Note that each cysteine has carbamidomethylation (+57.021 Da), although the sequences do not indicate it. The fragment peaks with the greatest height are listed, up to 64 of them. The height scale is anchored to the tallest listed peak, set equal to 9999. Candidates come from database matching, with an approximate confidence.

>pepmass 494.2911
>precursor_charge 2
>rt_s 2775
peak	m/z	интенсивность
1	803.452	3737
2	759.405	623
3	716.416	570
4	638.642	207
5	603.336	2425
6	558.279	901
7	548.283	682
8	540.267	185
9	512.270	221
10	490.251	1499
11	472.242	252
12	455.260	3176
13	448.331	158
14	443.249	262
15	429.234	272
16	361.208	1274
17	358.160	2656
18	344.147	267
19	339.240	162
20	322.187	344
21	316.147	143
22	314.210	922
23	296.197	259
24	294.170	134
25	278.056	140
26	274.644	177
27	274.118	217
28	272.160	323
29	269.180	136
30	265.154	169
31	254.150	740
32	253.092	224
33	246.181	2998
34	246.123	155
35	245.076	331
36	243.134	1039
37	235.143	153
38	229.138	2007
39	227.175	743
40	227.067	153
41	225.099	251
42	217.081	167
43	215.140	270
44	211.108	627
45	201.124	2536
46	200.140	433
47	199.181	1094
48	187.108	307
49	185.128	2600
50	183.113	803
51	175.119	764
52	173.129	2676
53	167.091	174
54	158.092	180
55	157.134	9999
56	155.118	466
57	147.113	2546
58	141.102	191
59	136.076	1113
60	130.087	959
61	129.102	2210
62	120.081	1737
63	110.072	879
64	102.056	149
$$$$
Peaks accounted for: E immonium = 102.056, y_1-H2O = 129.102, y_1-NH3 = 130.087, y_1 = 147.113, a_2 = 157.134, int. LS-CO = 173.129, int. LS-H2O = 183.113, b_2 = 185.128, int. LL-CO = 199.181, int. LS = 201.124, int. LE-CO = 215.140, int. ED-CO = 217.081, int. ED-H2O = 227.067, int. LL = 227.175, int. LE = 243.134, int. ED = 245.076, y_2 = 246.181, b_3-H2O = 254.150, b_3 = 272.160, int. LSL-H2O = 296.197, int. LSL = 314.210, int. EDV = 344.147, int. LED = 358.160, y_3 = 361.208, int. SLLE = 443.249, y_4-H2O = 472.242, y_4 = 490.251, y_5 = 603.336, y_6 = 716.416, y_7 = 803.452
Call: ALSLLEDVK
Reliability: 99%
Theoretical neutral mass: 986.5648 Da | Precursor mass error: +2.9 ppm | Protein match: Lipoprotein releasing system, ATP-binding protein (lolD, S6A100) | Neutral mass: 986.568 Da | Residues the ladder does not order: A1-L2

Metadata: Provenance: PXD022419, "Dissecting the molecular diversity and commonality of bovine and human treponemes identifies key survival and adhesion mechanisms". Experimental condition: organism: Treponema pedis; material: cell pellet. The protease here was trypsin. MS instrument: Q Exactive.